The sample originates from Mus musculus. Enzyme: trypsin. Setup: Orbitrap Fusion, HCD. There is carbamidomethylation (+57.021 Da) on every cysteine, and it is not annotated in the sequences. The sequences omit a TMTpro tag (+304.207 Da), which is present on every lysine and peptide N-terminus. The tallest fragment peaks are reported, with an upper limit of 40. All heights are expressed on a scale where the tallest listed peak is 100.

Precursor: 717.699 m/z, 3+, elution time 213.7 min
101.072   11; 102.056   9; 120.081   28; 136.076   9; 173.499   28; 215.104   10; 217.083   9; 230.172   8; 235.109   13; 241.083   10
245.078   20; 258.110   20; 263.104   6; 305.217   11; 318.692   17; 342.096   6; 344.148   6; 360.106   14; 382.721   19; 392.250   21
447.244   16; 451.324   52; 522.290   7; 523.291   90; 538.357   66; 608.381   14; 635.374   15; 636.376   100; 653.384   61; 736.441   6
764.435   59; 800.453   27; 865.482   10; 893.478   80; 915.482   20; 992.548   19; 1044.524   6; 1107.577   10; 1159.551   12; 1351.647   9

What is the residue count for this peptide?
The peptide is 13 residues long.

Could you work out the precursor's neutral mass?
It is 2150.075 Da, since (m/z − 1.00728) × 3 gives that value.

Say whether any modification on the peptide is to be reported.
No modifications to list.

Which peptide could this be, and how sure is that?
  SMIQEVDEDFDSK (99%)

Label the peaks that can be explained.
b3 (636.38) | b2 (523.29) | b5 (893.48) | y2 (538.36) | y3 (653.38) | b4 (764.44) | y1 (451.32) | F immonium (120.08) | y4 (800.45) | b1 (392.25) | y5 (915.48) | QE internal (258.11) | DE internal (245.08) | b6 (992.55) | y3-H2O (635.37) | DED internal (360.11) | a3 (608.38) | DF-CO internal (235.11) | y7 (1159.55) | Q immonium (101.07) | whole tag (305.22) | b7 (1107.58) | a5 (865.48) | VD internal (215.10) | DE-CO internal (217.08) | E immonium (102.06) | b9 (1351.65) | EVD internal (344.15) | y6 (1044.52) | DED-H2O internal (342.10) | DF internal (263.10) | a4 (736.44)

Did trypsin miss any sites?
No missed sites.

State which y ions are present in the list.
y1, y2, y3, y4, y5, y6 and y7.

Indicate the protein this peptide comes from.
EF-hand domain-containing protein D2 (Efhd2, Q9D8Y0), residues 135 to 147.

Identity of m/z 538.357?
m/z 538.357 = y2; the last 2 residues (SK), charge 1+.